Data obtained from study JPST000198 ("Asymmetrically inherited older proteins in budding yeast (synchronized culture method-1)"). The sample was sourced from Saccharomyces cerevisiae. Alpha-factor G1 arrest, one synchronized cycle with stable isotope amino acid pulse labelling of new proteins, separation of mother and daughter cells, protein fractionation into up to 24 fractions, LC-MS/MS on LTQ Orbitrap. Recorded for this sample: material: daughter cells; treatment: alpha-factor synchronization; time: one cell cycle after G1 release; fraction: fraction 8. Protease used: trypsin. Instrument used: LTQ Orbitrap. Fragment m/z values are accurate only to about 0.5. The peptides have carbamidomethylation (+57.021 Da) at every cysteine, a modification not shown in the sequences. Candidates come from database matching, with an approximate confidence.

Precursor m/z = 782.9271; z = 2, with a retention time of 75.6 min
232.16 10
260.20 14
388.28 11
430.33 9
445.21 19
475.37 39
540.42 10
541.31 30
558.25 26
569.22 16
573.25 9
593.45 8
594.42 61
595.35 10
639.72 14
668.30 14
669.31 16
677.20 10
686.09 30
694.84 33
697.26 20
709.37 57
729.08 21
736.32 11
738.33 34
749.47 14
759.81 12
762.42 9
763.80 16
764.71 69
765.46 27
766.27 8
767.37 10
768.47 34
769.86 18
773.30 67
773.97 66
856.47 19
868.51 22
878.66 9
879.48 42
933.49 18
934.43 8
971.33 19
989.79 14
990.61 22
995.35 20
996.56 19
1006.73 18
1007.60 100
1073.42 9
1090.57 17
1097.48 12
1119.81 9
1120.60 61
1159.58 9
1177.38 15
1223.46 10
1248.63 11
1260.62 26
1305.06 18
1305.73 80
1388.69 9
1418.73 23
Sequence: CVGQIQVADLSQIK[Label:13C(6)]
Posterior probability: 99%
Mods: a heavy SILAC label on K14 | Chemical formula: C60[13C]6H115N19O22S | Monoisotopic mass: 1563.8386 Da | Precursor error: +0.7 ppm | Share of listed intensity explained: 44% | Backbone bonds with an ion: 7 of 13 | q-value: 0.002 | Source protein: SVP1-like protein 2 (HSV2, P50079) | Residues: 190-203 | Species: Saccharomyces cerevisiae | Neutral mass: 1563.840 Da | Stretches of unproven order: C1-V2, V7-A8, L10-K14
Explained peaks: 232.16 = a2; 260.20 = b2; 445.21 = b4; 541.31 = b5-NH3; 558.25 = b5; 594.42 = y5; 595.35 = y5 isotope; 668.30 = b6-H2O; 669.31 = b6-NH3; 709.37 = y6; 762.42 = y7-H2O; 767.37 = b7-H2O; 773.97 = precursor-H2O++; 856.47 = b8; 879.48 = y8; 971.33 = b9; 1007.60 = y9; 1120.60 = y10; 1248.63 = y11; 1305.73 = y12